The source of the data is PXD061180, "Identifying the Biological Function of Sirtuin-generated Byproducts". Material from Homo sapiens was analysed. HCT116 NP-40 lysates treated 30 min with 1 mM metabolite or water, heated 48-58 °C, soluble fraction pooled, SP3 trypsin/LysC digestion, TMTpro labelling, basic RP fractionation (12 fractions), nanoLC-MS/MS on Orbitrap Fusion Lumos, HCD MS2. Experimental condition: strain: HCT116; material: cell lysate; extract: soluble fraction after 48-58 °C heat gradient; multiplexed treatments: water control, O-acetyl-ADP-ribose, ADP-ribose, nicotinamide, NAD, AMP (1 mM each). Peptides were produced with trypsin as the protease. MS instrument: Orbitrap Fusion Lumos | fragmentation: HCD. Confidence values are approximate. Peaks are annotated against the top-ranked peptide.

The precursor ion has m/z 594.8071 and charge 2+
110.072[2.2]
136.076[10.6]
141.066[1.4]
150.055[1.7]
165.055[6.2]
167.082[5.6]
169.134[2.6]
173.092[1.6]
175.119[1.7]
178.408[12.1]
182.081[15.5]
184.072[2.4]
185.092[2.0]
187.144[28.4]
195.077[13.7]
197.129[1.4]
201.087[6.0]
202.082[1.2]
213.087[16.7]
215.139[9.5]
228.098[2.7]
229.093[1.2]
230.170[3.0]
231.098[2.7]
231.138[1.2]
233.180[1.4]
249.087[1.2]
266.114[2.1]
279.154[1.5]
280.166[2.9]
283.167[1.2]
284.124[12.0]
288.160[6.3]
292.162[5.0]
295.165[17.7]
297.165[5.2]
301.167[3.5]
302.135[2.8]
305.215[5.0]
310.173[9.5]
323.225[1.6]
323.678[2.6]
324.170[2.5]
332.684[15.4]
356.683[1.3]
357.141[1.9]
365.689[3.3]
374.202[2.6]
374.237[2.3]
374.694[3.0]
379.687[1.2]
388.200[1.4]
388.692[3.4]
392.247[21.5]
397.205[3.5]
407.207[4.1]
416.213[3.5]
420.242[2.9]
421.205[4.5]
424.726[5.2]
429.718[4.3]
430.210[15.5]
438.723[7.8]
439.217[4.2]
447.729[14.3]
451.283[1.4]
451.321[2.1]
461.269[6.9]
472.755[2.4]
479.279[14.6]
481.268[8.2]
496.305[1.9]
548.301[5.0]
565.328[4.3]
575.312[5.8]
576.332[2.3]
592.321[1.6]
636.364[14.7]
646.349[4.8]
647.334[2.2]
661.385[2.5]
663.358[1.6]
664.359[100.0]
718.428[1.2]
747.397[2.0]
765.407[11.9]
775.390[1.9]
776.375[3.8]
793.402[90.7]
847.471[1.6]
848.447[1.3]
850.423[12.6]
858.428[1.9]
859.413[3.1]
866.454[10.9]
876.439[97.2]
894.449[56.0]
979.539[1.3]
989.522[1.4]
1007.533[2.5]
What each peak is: 182.081 [y1 +Y], 295.165 [y2 +L], 392.247 [b1 +(tmtpro)-S], 479.279 [b2 +S], 664.359 [b4 +NA], 793.402 [b5 +E], 894.449 [b6 +T], 1007.533 [b7 +L], 461.269 [b2-H2O], 575.312 [b3-H2O], 646.349 [b4-H2O], 647.334 [b4-NH3], 775.390 [b5-H2O], 776.375 [b5-NH3], 876.439 [b6-H2O], 989.522 [b7-H2O], 451.283 [a2], 565.328 [a3], 636.364 [a4], 765.407 [a5], 866.454 [a6], 979.539 [a7], 173.092 [internal AE-CO], 184.072 [internal SN-H2O], 187.144 [internal TL-CO], 197.129 [internal TL-H2O], 201.087 [internal AE], 202.082 [internal SN], 213.087 [internal ET-H2O], 215.139 [internal TL], 231.098 [internal ET], 284.124 [internal AET-H2O], 302.135 [internal AET], 136.076 [Y immonium], 305.215 [intact tag]
Matches:
- (tmtpro)-SSNAETLY (confidence 99%)
Chemical formula: C45[13C]7H82N10[15N]2O19
Monoisotopic mass: 1187.5995 Da
Precursor mass error: +0.1 ppm
Bonds covered: 6 of 7
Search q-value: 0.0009
Protein: Proteasome activator complex subunit 3 (PSME3, P61289)
Location: 247-254
Protein's organism: Homo sapiens
Order not shown by the fragments: N3-A4